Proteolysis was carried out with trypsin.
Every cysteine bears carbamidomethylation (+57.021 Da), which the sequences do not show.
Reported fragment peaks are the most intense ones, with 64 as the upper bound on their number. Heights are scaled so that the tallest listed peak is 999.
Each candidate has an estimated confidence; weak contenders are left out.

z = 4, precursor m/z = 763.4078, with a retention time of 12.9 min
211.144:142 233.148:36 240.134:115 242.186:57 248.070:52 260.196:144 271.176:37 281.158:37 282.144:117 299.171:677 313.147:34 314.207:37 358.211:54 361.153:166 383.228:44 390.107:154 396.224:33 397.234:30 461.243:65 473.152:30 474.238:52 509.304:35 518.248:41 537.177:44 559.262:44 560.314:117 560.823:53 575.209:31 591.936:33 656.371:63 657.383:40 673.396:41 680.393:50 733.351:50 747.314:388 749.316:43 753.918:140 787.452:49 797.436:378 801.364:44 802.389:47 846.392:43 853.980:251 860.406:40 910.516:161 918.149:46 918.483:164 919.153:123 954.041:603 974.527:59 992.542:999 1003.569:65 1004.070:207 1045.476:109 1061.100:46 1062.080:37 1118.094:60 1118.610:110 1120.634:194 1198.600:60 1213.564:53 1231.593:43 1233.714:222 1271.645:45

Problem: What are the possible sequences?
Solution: NALPLFCNDVSLLSCILKPSQSYGILK [99%]

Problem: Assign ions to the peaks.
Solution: 260.196 = y2+, 680.393 = y6+, 992.542 = y9+, 1120.634 = y10+, 560.823 = y10++, 1233.714 = y11+, 753.918 = y13++, 797.436 = y14++, 853.980 = y15++, 910.516 = y16++, 954.041 = y17++, 1003.569 = y18++, 1061.100 = y19++, 1118.094 = y20++, 1271.645 = y22++, 918.149 = y24+++, 299.171 = b3+, 396.224 = b4+, 509.304 = b5+, 656.371 = b6+, 1045.476 = b9+, 1231.593 = b11+, 242.186 = y2-H2O+, 974.527 = y9-H2O+, 281.158 = b3-H2O+, 282.144 = b3-NH3+, 1213.564 = b11-H2O+, 271.176 = a3+, 211.144 = int LP, 248.070 = int SC, 313.147 = int PSQ, 314.207 = int SLL, 358.211 = int PLF, 361.153 = int LSC, 390.107 = int CND, 474.238 = int LLSC, 537.177 = int FCND, 747.314 = int PLFCND

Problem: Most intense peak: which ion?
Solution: The peak at m/z 992.542 is the ion y9+, which here means the last 9 residues (PSQSYGILK), charge 1+.

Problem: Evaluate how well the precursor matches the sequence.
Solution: Calculated m/z 763.4068 implies an error of +1.3 ppm.

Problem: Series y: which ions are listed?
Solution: y2, y6, y9, y10, y11, y13, y14, y15, y16, y17, y18, y19, y20, y22 and y24.